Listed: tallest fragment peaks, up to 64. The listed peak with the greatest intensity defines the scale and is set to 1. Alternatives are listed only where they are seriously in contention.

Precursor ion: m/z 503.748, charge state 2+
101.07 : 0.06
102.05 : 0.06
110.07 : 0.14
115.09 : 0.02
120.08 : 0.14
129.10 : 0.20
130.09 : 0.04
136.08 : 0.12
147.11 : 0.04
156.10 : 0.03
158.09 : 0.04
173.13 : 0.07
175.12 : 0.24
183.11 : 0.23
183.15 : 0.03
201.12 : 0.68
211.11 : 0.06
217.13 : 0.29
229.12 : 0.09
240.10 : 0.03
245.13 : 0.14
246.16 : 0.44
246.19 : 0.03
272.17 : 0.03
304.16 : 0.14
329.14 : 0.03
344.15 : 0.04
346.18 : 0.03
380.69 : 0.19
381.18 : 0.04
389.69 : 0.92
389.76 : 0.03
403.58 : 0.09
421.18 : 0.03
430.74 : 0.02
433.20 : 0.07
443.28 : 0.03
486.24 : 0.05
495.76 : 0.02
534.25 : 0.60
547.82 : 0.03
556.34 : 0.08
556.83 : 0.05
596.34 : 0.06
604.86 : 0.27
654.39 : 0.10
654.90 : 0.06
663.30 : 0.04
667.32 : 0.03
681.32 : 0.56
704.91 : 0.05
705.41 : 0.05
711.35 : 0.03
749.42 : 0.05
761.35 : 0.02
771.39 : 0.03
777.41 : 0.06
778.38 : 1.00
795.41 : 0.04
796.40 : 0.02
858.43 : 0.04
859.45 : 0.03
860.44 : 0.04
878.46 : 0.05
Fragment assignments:
175.12  y1 +R
304.16  y2 +E
433.20  y3 +E
534.25  y4 +T
681.32  y5 +F
778.38  y6 +P
389.69  y6++
229.12  b2 +EV
158.09  y1-NH3
761.35  y6-NH3
380.69  y6-H2O++
381.18  y6-NH3++
211.11  b2-H2O
102.05  a1
201.12  a2
217.13  internal-PF-CO
245.13  internal-PF
346.18  internal-PFT
120.08  imm. F
Assignment: EVPFTEER, 0.99
Modified residues: none
Chemical formula: C44H67N11O16
Theoretical neutral mass: 1005.4767 Da
Explained intensity: 63%
Observed mass: 1005.481 Da

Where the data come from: Species sampled: Desulfofundulus sp. TPOSR. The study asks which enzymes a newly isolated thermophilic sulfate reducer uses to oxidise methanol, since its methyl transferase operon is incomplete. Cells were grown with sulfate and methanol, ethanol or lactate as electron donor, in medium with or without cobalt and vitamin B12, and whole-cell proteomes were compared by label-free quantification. Sample details: strain: TPOSR (DSM 110707); genome: GCF_011393055.1; material: cells; treatment: lactate (20 mM) as electron donor; time: mid-exponential phase. The digestion used trypsin. Mass spectrometer Orbitrap Exploris 480, fragmentation HCD.